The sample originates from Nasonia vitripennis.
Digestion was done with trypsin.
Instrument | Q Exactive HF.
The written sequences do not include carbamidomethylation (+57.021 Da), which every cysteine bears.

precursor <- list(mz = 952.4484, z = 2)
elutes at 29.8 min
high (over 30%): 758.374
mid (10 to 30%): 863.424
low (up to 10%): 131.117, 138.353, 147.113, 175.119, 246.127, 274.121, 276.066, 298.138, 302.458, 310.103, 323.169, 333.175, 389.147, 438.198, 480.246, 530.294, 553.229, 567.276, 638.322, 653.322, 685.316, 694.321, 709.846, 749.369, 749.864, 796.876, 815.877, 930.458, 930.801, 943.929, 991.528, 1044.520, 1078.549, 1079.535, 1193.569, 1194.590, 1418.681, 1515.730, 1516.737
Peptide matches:
* LCDPPQDSKPQASFGEK 0.99
PTMs: only the fixed ones
Theoretical neutral mass: 1902.8782 Da
Precursor error: +2.1 ppm
Explained intensity: 88%
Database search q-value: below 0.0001
From protein: Uncharacterized protein (100119722, A0A7M7G8H0)
Location: 604-620
Species: Nasonia vitripennis
Observed mass: 1902.882 Da
Identified fragments:
y1 147.11
y3 333.18
y4 480.25
y5 567.28
y6 638.32
y8 863.42
y9 991.53
y10 1078.55
y11 1193.57
y13 1418.68
y13^2 709.85
y14 1515.73
y14^2 758.37
y15^2 815.88
b2 274.12
b3 389.15
y14-H2O^2 749.37
y14-NH3^2 749.86
a2 246.13
prec-NH3^2 943.93
int. CD 276.07
int. PPQ 323.17
int. DPPQ 438.20
int. PPQDSK 653.32
y14 iso1 1516.74